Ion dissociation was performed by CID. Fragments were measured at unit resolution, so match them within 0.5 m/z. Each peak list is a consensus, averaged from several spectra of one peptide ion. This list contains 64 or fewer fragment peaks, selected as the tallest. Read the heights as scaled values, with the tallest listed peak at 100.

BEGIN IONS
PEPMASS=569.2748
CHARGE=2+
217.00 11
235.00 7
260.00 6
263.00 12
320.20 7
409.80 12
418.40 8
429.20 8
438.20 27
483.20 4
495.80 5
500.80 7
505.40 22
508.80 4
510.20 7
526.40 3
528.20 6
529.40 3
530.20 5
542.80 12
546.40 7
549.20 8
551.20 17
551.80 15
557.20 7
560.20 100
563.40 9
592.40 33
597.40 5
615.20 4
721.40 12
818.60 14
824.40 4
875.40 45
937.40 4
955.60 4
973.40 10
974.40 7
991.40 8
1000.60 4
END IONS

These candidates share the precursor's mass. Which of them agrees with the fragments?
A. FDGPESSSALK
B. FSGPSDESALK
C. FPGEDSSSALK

Selected: A, FDGPESSSALK.

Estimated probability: 0.99
Fragment annotation:
560.20,p-H2O++
875.40,y9
592.40,y6
438.20,y9++
505.40,y5
818.60,y8
263.00,b2
409.80,y8++
721.40,y7
973.40,b10-H2O or y10-NH3
418.40,y4
991.40,b10
320.20,b3
546.40,b5
528.20,b5-H2O
495.80,y10++
615.20,b6-H2O